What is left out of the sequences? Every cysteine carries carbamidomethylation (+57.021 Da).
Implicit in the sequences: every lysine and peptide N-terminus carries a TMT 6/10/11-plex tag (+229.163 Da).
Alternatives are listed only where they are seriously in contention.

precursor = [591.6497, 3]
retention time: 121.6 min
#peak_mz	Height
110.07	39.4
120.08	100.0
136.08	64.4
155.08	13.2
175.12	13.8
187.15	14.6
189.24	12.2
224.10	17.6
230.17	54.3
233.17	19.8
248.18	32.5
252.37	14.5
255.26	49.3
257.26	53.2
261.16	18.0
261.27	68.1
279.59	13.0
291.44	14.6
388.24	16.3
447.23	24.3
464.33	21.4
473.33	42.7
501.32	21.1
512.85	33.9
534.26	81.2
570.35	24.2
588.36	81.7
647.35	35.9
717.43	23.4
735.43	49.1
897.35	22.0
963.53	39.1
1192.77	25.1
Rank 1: ASLSFLDYISSANR
Confidence in the match: 0.99
Alternatives: none
Calculated monoisotopic mass: 1771.9308 Da; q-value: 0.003; Taxon: Mus musculus; Specificity: one end was not made by the enzyme; Order not fixed by the main ion series: A1-S2, L6-D7, S11-N13
Assignments: {"imm. F": 120.08, "imm. Y": 136.08, "y1": 175.12, "cleaved tag": 230.17, "FL-CO internal": 233.17, "FL internal": 261.16, "b2": 388.24, "y4": 447.23, "a3": 473.33, "b3": 501.32, "y5": 534.26, "b4-H2O": 570.35, "b4": 588.36, "y6": 647.35, "b5": 735.43, "b7": 963.53}

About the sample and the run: organism=Mus musculus. Experimental condition: material: small intestinal organoids. Digest: trypsin. Recorded on Orbitrap Exploris 480.